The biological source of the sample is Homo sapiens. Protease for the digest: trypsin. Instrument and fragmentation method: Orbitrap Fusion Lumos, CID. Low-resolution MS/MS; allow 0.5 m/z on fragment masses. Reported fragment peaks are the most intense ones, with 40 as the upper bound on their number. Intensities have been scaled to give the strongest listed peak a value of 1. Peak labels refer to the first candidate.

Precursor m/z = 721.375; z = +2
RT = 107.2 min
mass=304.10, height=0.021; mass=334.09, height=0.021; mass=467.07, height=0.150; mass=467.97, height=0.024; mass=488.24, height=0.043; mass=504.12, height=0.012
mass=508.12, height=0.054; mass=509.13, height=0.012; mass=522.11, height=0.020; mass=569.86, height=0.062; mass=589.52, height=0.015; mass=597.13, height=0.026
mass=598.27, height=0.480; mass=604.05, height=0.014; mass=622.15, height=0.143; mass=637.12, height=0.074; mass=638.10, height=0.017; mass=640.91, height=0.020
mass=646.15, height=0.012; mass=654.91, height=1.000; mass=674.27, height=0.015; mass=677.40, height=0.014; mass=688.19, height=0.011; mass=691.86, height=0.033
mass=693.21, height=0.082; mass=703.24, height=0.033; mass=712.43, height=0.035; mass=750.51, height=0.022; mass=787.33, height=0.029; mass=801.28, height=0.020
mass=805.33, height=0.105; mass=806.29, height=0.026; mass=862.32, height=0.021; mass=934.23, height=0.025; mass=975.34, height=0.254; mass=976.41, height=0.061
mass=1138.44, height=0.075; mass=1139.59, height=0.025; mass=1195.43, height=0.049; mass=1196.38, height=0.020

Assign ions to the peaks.
y3 at 304.10 | y4 at 467.07 | y6 at 637.12 | y9 at 934.23 | b2 at 508.12 | b5 at 805.33 | b6 at 862.32 | b7 at 975.34 | b8 at 1138.44 | b9 at 1195.43 | b4-H2O at 674.27 | b5-H2O at 787.33 | precursor-H2O++ at 712.43 | y4 iso1 at 467.97 | b2 iso1 at 509.13 | y6 iso1 at 638.10 | b5 iso1 at 806.29 | b7 iso1 at 976.41 | b8 iso1 at 1139.59 | b9 iso1 at 1196.38

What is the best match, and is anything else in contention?
[TMT6plex]-YDPSIGIYGLD - high, 99%

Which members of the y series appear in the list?
y3, y4, y6 and y9.

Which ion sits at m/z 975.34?
The annotation at m/z 975.34 is b7, which stands for the first 7 residues (YDPSIGI), charge 1+.